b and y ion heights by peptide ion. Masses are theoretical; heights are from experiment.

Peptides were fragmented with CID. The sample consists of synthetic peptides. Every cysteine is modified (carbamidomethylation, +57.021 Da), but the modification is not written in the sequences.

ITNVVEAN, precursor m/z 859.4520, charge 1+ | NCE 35
[
428.250 [5%] b4
432.209 [4%] y4
527.319 [21%] b5
531.277 [2%] y5
645.320 [3%] y6
656.361 [34%] b6
727.398 [100%] b7
746.368 [3%] y7
]

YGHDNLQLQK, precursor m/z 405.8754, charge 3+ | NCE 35
[
147.113 [8%] y1
194.631 [3%] y3^2+
237.093 [3%] b4^2+
258.661 [12%] y4^2+
275.171 [7%] y2
294.114 [5%] b5^2+
315.203 [12%] y5^2+
350.656 [20%] b6^2+
358.151 [34%] b3
372.224 [5%] y6^2+
388.255 [100%] y3
414.685 [22%] b7^2+
471.227 [9%] b8^2+
473.178 [6%] b4
498.267 [8%] y8^2+
516.314 [60%] y4
526.778 [22%] y9^2+
535.257 [32%] b9^2+
587.221 [15%] b5
629.398 [3%] y5
700.305 [11%] b6
743.441 [1%] y6
828.363 [7%] b7
941.448 [2%] b8
]

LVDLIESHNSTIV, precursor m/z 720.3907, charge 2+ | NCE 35
[
231.170 [4%] y2
328.187 [2%] b3
554.355 [6%] b5
605.309 [37%] b11^2+
661.851 [100%] b12^2+
663.849 [2%] y12^2+
670.352 [4%] y6
683.397 [2%] b6
757.384 [4%] y7
886.427 [8%] y8
999.511 [2%] y9
1108.563 [6%] b10
1209.611 [31%] b11
]

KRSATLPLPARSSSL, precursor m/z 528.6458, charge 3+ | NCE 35
[
329.206 [4%] b6^2+
359.198 [37%] y7^2+
377.732 [14%] b7^2+
434.274 [97%] b8^2+
464.267 [23%] y9^2+
482.801 [2%] b9^2+
549.299 [1%] y5
620.336 [3%] y6
639.886 [1%] b12^2+
657.404 [28%] b6
683.402 [2%] b13^2+
717.389 [100%] y7
726.918 [3%] b14^2+
728.418 [1%] y14^2+
754.457 [3%] b7
830.473 [4%] y8
867.541 [17%] b8
927.526 [6%] y9
]

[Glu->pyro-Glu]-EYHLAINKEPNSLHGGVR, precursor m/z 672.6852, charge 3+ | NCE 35
[
263.126 [5%] b4^2+
275.103 [1%] b2
319.690 [2%] y6^2+
331.209 [2%] y3
355.187 [2%] b6^2+
363.206 [2%] y7^2+
388.230 [20%] y4
412.162 [58%] b3
420.228 [3%] y8^2+
468.754 [49%] y9^2+
525.289 [82%] y5
533.275 [4%] y10^2+
540.777 [14%] b9^2+
589.304 [5%] b10^2+
596.283 [49%] b5
597.323 [26%] y11^2+
638.373 [14%] y6
646.325 [12%] b11^2+
654.344 [55%] y12^2+
689.841 [2%] b12^2+
709.367 [22%] b6
710.886 [34%] y13^2+
725.405 [18%] y7
746.383 [100%] b13^2+
802.947 [44%] y15^2+
814.913 [10%] b14^2+
823.410 [12%] b7
839.448 [9%] y8
843.423 [3%] b15^2+
871.476 [4%] y16^2+
921.468 [7%] b17^2+
936.501 [78%] y9
951.505 [7%] b8
953.008 [5%] y17^2+
1065.544 [12%] y10
1080.547 [14%] b9
1193.639 [1%] y11
1291.643 [1%] b11
1491.803 [1%] y14
]

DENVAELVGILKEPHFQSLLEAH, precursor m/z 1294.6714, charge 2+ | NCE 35
[
458.188 [5%] b4
469.241 [5%] y4
529.225 [3%] b5
582.325 [3%] y5
641.356 [8%] b12^2+
654.323 [1%] y11^2+
658.268 [8%] b6
669.357 [8%] y6
718.370 [2%] y12^2+
754.404 [18%] b14^2+
771.352 [17%] b7
797.415 [5%] y7
822.933 [4%] b15^2+
859.965 [3%] y15^2+
870.420 [19%] b8
896.467 [3%] b16^2+
909.499 [11%] y16^2+
927.442 [29%] b9
944.484 [14%] y8
960.497 [7%] b17^2+
966.041 [11%] y17^2+
1004.013 [2%] b18^2+
1030.562 [6%] y18^2+
1040.526 [30%] b10
1060.555 [9%] b19^2+
1066.081 [4%] y19^2+
1081.542 [20%] y9
1115.615 [4%] y20^2+
1117.097 [8%] b20^2+
1153.610 [21%] b11
1172.637 [17%] y21^2+
1178.595 [100%] y10
1181.618 [51%] b21^2+
1217.137 [68%] b22^2+
1237.158 [34%] y22^2+
1281.705 [5%] b12
1307.638 [14%] y11
1410.747 [57%] b13
1435.733 [38%] y12
1507.800 [6%] b14
1548.817 [52%] y13
1644.859 [10%] b15
1661.901 [8%] y14
1718.922 [50%] y15
1791.928 [7%] b16
1817.991 [13%] y16
1919.986 [5%] b17
1931.075 [4%] y17
]

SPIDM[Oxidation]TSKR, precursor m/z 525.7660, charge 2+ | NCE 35
[
175.119 [42%] y1
185.092 [21%] b2
246.150 [1%] y4^2+
298.176 [22%] b3
303.214 [25%] y2
319.668 [5%] y5^2+
377.182 [22%] y6^2+
390.246 [21%] y3
413.203 [68%] b4
433.724 [64%] y7^2+
438.710 [3%] b8^2+
482.250 [100%] y8^2+
491.294 [39%] y4
560.238 [11%] b5
638.329 [50%] y5
661.286 [5%] b6
753.356 [92%] y6
866.440 [33%] y7
876.413 [20%] b8
]